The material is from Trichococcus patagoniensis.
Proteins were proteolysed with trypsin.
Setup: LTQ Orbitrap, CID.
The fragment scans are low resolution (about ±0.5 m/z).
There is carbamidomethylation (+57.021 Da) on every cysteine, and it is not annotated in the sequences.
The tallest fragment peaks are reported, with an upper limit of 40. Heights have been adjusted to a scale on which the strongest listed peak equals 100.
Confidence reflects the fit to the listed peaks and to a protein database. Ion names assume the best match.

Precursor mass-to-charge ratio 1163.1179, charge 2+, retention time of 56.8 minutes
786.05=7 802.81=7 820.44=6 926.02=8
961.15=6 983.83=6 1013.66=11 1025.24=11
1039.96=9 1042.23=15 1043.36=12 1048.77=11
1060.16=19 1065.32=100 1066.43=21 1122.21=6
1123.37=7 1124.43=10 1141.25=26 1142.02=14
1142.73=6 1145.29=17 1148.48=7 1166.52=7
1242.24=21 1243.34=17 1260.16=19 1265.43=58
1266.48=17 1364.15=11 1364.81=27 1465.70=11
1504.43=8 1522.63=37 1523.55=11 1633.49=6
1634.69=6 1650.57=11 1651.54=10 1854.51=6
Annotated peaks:
mz,ion
1065.32,y9
1166.52,y10 +T
1265.43,y11 +V
1364.81,y12 +V
1465.70,y13 +T
1522.63,y14 +G
1650.57,y15 +Q
1854.51,y17 +GF
1013.66,y19^2+ +GN
1048.77,y20^2+ +A
961.15,b10
1060.16,b11 +V
1260.16,b13 +VT
1504.43,b15 +PF
1148.48,y10-18
1039.96,y20-18^2+
786.05,b8-17
1042.23,b11-18
1141.25,b12-18
1242.24,b13-18
1043.36,b11-18 iso1
1066.43,y9 iso1
1266.48,y11 iso1
1523.55,y14 iso1
Peptide call: LDAGNGFQGTVVTPFFDSLLVK - near certain
Modifications: none | Elemental formula: C108H165N25O32 | Theoretical neutral mass: 2324.2052 Da | Bonds covered: 11 of 21 | Source protein: Pyruvate carboxylase (C8U37_10548, A0A2T5IMW3) | Protein positions: 372-393 | Protein's organism: Trichococcus patagoniensis | Order taken from the database: L1-D2, G4-N5, G6-F7, P14-F15, F16-K22